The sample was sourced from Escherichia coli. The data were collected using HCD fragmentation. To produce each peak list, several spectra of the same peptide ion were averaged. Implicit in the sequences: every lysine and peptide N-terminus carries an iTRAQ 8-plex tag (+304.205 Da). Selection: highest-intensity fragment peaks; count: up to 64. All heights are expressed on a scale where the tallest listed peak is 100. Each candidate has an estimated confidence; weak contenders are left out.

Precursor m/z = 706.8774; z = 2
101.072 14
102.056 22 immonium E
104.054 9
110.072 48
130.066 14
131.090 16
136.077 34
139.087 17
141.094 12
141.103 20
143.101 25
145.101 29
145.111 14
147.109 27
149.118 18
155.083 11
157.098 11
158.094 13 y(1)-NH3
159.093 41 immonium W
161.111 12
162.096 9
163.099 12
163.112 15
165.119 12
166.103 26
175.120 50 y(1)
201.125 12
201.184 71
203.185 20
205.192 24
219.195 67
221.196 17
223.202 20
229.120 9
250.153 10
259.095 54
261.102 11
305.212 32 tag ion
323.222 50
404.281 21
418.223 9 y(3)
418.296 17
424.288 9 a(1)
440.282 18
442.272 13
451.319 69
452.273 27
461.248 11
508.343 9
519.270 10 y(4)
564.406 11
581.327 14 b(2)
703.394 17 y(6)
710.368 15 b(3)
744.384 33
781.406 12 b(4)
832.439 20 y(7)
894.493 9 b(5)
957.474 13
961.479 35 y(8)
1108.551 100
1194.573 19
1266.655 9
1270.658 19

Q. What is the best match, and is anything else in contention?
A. FEEALTGWR (confident, 99%)

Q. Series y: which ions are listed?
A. y1, y3, y4, y6, y7 and y8.

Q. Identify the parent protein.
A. Transcriptional regulatory protein DcuR (dcuR, P0AD01), residues 113 to 121.